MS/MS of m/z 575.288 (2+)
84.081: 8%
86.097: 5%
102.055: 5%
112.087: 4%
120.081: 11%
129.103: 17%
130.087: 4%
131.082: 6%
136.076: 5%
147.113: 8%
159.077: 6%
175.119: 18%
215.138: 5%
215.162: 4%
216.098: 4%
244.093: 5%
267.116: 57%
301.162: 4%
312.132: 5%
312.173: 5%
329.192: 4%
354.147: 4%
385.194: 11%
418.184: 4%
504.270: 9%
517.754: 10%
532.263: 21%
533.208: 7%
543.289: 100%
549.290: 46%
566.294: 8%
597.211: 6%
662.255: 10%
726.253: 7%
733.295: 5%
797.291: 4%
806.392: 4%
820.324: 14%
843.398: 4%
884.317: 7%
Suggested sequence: GRDM(+15.99)ELVSAR (toss-up)
Fragment ions: imm. L/I at 86.097, imm. E at 102.055, imm. R-NH3 at 112.087, y1 at 175.119, a3 at 301.162, b3-NH3 at 312.132, parent-CH4SO^2 at 543.289

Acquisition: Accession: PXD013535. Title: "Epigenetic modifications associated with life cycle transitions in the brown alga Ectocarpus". The sample derives from Ectocarpus siliculosus. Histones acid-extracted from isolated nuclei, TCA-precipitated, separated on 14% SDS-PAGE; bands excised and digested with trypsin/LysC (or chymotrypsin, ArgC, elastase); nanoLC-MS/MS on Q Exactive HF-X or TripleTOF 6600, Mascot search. Experimental condition: strain: Ec32; material: histones from isolated nuclei; extract: acid-extracted histones, SDS-PAGE gel band, protease digest. The sample was digested using trypsin. Instrument and fragmentation method: Q Exactive HF-X, HCD.